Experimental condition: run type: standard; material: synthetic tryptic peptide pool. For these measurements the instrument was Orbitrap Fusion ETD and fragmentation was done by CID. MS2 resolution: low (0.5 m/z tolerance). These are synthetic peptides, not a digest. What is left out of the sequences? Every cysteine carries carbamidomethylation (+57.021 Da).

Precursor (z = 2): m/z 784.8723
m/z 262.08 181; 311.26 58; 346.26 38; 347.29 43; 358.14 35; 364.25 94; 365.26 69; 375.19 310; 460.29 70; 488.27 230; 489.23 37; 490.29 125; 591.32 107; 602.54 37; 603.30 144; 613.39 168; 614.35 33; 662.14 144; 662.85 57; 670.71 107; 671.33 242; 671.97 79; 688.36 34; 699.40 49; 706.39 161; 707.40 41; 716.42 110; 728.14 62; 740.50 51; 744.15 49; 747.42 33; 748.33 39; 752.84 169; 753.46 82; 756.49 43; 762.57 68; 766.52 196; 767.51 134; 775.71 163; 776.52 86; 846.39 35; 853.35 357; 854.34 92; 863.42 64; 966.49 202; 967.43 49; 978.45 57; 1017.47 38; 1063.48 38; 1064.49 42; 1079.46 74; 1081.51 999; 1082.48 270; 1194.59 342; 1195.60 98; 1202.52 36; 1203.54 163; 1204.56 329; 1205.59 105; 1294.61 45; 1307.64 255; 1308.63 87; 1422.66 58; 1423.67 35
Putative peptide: NM(ox)LIDIM(ox)DTSQQK (near certain, 99%)
Modifications: oxidation on M2 and oxidation on M7 | Chemical formula: C63H109N17O25S2 | Calculated mass: 1567.7222 Da | Mass error: +5.0 ppm | Bond coverage: 10 of 12 | Measured neutral mass: 1567.730 Da
Ion assignments: y4 (490.29) | y5 (591.32) | y6 (706.39) | y7 (853.35) | y8 (966.49) | y9 (1081.51) | y10 (1194.59) | y11 (1307.64) | b2 (262.08) | b3 (375.19) | b4 (488.27) | b5 (603.30) | b6 (716.42) | b7 (863.42) | b8 (978.45) | b9 (1079.46) | b11 (1294.61) | b12 (1422.66) | y9-H2O (1063.48) | y9-NH3 (1064.49) | b3-NH3 (358.14) | b6-NH3 (699.40) | b7-NH3 (846.39) | a3 (347.29) | a4 (460.29) | p-H2O++ (775.71) | b4 isotope (489.23) | y6 isotope (707.40) | y7 isotope (854.34) | y8 isotope (967.43) | y9 isotope (1082.48) | y10 isotope (1195.60) | y11 isotope (1308.63) | b12 isotope (1423.67)